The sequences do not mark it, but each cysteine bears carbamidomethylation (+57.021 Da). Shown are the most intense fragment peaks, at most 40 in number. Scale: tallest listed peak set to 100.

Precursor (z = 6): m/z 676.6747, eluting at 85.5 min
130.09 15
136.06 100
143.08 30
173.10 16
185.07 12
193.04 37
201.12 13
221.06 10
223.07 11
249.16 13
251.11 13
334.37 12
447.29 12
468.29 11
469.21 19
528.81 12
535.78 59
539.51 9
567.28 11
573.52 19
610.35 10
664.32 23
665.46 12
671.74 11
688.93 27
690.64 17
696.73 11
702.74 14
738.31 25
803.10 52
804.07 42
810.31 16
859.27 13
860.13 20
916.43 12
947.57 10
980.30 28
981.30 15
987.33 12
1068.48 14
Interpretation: YLLHMGQSGIGLPDESYFRDEQHAEILAGYPVHIAK
P(correct): 60%
Next best: none
Observed mass: 4054.005 Da
Peak labels: 468.29 is y4 | 567.28 is y5 | 664.32 is y6 | 1068.48 is y10 | 987.33 is b9 | 130.09 is y1-NH3 | 201.12 is y2-NH3 | 249.16 is a2 | 136.06 is Y immonium | 665.46 is y6 iso1

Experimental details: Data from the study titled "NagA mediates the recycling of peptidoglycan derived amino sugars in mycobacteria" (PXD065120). The sample was prepared from Mycolicibacterium smegmatis. The sample: material: whole cells; medium: Middlebrook 7H9; time: mid-exponential phase (OD600 0.8); genotype: nagA deletion mutant. Cleaved with trypsin. The mass spectrometer was Orbitrap Fusion. MS2 resolution: low (0.5 m/z tolerance).